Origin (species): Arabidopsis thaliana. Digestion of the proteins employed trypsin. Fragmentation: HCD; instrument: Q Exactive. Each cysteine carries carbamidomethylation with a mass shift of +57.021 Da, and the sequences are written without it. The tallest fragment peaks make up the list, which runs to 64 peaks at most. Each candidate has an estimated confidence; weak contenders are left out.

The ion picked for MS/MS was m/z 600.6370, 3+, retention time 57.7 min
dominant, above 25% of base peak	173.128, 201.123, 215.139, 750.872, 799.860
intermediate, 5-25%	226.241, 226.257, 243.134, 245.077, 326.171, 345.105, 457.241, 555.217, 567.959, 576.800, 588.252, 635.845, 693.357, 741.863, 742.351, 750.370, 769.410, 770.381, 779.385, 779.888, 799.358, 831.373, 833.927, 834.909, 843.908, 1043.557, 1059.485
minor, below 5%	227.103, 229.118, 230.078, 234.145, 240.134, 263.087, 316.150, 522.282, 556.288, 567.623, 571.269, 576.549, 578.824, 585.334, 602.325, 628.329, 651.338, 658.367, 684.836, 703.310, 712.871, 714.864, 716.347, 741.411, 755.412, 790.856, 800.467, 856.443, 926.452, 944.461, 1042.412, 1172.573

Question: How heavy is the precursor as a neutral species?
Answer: Take the m/z, subtract 1.00728, multiply what remains by 3, and you get 1798.889 Da.

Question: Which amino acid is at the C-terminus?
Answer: Aspartate, written D.

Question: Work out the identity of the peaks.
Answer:
215.14: a2+
243.13: b2+
245.08: y2-H2O+
263.09: y2+
326.17: int PEV
588.25: y5+
628.33: b5+
714.86: y12++
716.35: y6+
741.41: b6+
769.41: b13++
770.38: y13-H2O++
779.39: y13++
779.89: y13++ iso1
831.37: y7+
833.93: b14++
834.91: y14-H2O++
843.91: y14++
856.44: b7+
926.45: y8-H2O+
944.46: y8+
1059.49: y9+
1172.57: y10+

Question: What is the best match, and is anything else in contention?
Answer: {"LEEQKIDLDKPEVED": "99%"}

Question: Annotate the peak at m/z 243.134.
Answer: Peak m/z 243.134 -> b2+: the first 2 residues (LE), charge 1+.